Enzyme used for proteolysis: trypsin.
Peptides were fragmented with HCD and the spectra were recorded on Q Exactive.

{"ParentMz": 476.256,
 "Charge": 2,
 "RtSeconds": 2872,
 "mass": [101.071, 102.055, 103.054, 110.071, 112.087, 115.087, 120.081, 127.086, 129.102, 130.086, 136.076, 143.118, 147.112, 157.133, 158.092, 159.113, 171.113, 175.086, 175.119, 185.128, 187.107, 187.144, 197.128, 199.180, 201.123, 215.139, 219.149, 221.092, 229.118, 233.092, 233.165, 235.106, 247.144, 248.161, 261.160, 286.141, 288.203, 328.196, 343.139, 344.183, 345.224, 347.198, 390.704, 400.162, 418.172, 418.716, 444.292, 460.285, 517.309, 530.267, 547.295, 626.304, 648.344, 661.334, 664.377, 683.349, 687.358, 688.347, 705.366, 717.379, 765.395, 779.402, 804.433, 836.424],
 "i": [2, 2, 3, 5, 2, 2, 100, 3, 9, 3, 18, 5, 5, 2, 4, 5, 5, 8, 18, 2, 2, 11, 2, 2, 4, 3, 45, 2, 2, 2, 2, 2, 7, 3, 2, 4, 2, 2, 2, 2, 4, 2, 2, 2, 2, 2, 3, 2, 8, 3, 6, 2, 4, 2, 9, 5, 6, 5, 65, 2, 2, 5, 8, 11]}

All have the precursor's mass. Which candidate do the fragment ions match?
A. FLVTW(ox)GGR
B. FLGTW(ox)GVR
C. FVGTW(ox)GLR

Candidate C: FVGTW(ox)GLR.

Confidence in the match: 90%
Labelled peaks: {"immonium R-NH3": 112.09, "immonium F": 120.08, "internal-GL-CO": 143.12, "y1-NH3": 158.09, "internal-GL": 171.11, "y1": 175.12, "a2": 219.15, "b2": 247.14, "y2": 288.20, "y3-NH3": 328.20, "y6-H2O 2+": 344.18, "y3": 345.22, "internal-GTW(ox)G": 418.17, "y4-NH3": 530.27, "y4": 547.30, "y5": 648.34, "y6-H2O": 687.36, "y6": 705.37, "y7": 804.43}